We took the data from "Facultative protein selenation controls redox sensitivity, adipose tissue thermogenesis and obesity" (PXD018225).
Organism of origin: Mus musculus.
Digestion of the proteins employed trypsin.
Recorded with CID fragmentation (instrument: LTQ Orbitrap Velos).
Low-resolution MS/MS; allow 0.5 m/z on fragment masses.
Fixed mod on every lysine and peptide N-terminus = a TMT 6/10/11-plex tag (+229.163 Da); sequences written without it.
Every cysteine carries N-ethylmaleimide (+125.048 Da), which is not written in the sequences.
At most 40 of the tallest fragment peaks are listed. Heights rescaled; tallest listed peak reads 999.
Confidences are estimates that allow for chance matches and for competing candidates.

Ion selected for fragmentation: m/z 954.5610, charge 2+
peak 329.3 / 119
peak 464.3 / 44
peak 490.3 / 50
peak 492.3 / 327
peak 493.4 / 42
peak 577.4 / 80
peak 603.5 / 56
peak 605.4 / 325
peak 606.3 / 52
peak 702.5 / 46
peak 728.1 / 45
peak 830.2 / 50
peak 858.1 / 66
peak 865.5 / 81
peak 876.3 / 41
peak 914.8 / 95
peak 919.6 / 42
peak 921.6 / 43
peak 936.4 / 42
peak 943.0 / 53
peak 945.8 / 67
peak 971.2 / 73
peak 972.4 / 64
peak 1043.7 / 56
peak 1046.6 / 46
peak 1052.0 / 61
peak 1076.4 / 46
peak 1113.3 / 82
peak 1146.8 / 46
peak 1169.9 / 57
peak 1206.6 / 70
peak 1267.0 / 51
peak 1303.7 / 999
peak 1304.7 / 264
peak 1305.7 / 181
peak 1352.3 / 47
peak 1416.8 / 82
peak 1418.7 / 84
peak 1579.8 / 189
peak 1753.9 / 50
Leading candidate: VYIPCIYVLNK (prob. 0.99)
Precursor mass error: +4.1 ppm
Explained intensity: 66%
Bonds covered: 6 of 10
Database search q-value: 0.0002
Protein: Developmentally-regulated GTP-binding protein 1 (Drg1, P32233)
Stretches of unproven order: P4-I6, Y7-V8, N10-K11
Fragment ions:
y2 490.3
y3 603.5
y5 865.5
y8 1303.7
y9 1416.8
y10 1579.8
b1 329.3
b2 492.3
b3 605.4
b6 1043.7
b9 1418.7
a2 464.3
a3 577.4
b2 iso1 493.4
b3 iso1 606.3
y8 iso1 1304.7